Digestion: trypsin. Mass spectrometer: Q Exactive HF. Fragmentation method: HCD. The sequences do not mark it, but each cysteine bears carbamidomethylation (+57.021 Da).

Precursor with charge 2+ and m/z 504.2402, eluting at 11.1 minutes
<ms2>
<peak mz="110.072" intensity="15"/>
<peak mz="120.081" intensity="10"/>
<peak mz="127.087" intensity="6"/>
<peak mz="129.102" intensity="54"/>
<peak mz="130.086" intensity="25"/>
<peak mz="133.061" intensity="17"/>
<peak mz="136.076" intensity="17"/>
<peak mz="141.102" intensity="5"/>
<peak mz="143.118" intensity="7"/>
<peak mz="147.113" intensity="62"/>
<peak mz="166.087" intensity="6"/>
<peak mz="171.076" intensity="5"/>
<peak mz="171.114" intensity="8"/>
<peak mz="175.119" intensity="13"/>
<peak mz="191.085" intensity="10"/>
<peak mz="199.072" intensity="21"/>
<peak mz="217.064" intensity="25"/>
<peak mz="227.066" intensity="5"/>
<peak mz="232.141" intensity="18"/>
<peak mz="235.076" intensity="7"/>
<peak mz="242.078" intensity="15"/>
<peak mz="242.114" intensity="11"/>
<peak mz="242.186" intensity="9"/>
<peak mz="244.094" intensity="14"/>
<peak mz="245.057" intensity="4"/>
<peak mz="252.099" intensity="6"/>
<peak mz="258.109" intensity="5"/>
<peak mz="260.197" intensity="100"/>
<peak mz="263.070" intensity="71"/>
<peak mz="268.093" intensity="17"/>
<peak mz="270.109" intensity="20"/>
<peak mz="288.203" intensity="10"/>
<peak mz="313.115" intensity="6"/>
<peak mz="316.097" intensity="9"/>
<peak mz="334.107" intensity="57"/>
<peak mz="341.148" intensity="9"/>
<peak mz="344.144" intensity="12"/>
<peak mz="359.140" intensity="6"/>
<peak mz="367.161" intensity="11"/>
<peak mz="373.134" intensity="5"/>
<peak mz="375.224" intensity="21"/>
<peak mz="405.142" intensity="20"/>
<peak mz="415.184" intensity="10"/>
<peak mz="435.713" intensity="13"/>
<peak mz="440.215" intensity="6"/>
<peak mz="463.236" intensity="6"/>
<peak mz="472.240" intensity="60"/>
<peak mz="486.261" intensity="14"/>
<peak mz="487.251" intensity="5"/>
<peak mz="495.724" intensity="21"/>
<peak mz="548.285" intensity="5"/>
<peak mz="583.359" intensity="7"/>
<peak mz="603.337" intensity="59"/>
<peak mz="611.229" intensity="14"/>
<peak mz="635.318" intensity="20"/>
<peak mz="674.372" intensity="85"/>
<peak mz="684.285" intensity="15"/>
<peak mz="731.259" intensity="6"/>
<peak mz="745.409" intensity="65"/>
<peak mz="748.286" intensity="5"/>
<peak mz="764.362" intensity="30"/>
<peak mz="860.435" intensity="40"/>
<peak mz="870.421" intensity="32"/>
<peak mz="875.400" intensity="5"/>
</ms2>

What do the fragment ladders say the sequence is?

For the precursor at m/z 504.2402 in charge state 2+, the neutral mass is 1006.466 Da.

Series: y; read from: C-terminus; start: water plus a proton (19.018):
y1 147.113: +128.095 = K
y2 260.197: +113.084 = L/I
y3 375.224: +115.027 = D
y5 603.337: +228.113 = a gap that fits D + L/I, or E + V, or M + P (order open)
y6 674.372: +71.035 = A
y7 745.409: +71.037 = A
y8 860.435: +115.026 = D
What is left from the last y ion to MH+: 147.04 = M(+15.99)

Beginning at a proton (1.007), read the b ions from the N-terminus:
b2 263.070: +262.063 = a gap that fits D + M(+15.99), or M + M (order open)
b3 334.107: +71.037 = A
b4 405.142: +71.035 = A
b? 748.286: +343.144 = a stretch that the mass alone does not identify
Interval from the last b ion to the full peptide (MH+ less H2O): 241.18 = a gap that fits K + L/I (order open)

What the steps support is M[+15.9949]DAA[228.113]DLK; they leave the rest open. Leu and Ile weigh the same, so both are written L.

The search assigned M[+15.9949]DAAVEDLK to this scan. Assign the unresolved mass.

Gap 228.113 -> VE (228.111)
Total: 1006.464 Da calculated, 1006.466 Da from the precursor.

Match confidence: very high
Assigned peaks: y1 +K = 147.113, y2 +L = 260.197, y3 +D = 375.224, y5 +VE = 603.337, y6 +A = 674.372, y7 +A = 745.409, y8 +D = 860.435, b2 +M[+15.9949]D = 263.070, b3 +A = 334.107, b4 +A = 405.142, b7 +VED = 748.286, y1-H2O = 129.102, y1-NH3 = 130.086, y2-H2O = 242.186, y4-H2O = 486.261, b2-CH4SO = 199.072, b2-H2O = 245.057, b3-CH4SO = 270.109, b3-H2O = 316.097, b4-CH4SO = 341.148, b5-CH4SO = 440.215, b7-CH4SO = 684.285, a2 = 235.076, precursor-CH4SO++ = 472.240, precursor-NH3++ = 495.724, internal AV-CO = 143.118, internal AV = 171.114, internal DAA = 258.109, internal VED = 344.144, internal AVED = 415.184